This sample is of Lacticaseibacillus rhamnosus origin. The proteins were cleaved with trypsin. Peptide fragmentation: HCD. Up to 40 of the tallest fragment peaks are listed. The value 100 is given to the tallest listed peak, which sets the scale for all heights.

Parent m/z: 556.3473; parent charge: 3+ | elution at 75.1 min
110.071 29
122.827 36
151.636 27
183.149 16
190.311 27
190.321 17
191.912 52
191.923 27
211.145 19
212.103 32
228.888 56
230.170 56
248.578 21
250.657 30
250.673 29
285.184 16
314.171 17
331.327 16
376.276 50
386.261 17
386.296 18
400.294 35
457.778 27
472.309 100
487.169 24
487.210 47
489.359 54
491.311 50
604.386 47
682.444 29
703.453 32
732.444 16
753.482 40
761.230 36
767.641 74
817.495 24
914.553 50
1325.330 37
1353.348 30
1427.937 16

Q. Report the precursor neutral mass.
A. Neutral mass: 1666.020 Da; formula: (m/z − 1.00728) × 3.

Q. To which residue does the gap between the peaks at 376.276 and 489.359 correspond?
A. Difference 113.083, in line with leucine or isoleucine (L/I) (residue mass 113.084).

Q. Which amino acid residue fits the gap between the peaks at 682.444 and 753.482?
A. The separation is 71.038, consistent with alanine (A) at residue mass 71.037.

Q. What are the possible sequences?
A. NK(+229.16)PLAPNVDLK(+229.16) [0.99]

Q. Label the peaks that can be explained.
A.
| m/z | ion |
|---|---|
| 472.309 | b2 |
| 230.170 | whole tag |
| 489.359 | y2 |
| 376.276 | y1 |
| 914.553 | y6 |
| 604.386 | y3 |
| 753.482 | b5 |
| 703.453 | y4 |
| 682.444 | b4 |
| 457.778 | y6^2+ |
| 817.495 | y5 |
| 285.184 | b3^2+ |

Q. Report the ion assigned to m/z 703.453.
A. m/z 703.453 is labelled y4, which refers to the last 4 residues (VDLK), charge 1+.

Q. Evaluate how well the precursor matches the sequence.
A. The error is +1.0 ppm, given a calculated m/z of 556.3467.

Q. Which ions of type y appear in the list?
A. y1, y2, y3, y4, y5 and y6.

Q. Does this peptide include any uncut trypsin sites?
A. There are none.